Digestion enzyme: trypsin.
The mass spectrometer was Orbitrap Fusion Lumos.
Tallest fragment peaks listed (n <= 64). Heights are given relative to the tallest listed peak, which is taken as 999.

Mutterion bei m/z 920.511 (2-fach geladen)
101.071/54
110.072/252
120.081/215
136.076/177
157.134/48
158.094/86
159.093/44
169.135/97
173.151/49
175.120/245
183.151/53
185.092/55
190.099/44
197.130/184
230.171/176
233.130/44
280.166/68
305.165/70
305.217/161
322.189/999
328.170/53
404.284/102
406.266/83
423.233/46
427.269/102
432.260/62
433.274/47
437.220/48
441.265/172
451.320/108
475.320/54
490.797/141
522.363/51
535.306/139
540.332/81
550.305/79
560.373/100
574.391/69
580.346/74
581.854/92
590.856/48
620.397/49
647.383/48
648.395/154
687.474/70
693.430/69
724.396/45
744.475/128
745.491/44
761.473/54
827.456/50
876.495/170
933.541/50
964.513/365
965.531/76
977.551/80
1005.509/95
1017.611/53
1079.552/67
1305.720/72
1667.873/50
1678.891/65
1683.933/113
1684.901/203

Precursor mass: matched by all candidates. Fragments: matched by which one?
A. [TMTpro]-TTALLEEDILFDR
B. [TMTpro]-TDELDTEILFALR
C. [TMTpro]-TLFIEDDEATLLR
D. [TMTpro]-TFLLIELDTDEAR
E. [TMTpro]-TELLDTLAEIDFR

Candidate E: [TMTpro]-TELLDTLAEIDFR. The b and y ions that match come to 5 for A, 2 for B, 2 for C, 2 for D and 13 for E.

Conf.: secure, 99%
Ion assignments: 120.081 imm. F, 158.094 y1-NH3, 175.120 y1, 305.165 y2-NH3, 305.217 intact tag, 322.189 y2, 406.266 b1, 423.233 y7-H2O^2, 437.220 y3, 535.306 b2, 550.305 y4, 620.397 a3, 648.395 b3, 761.473 b4, 876.495 b5, 964.513 y8, 977.551 b6, 1079.552 y9, 1305.720 y11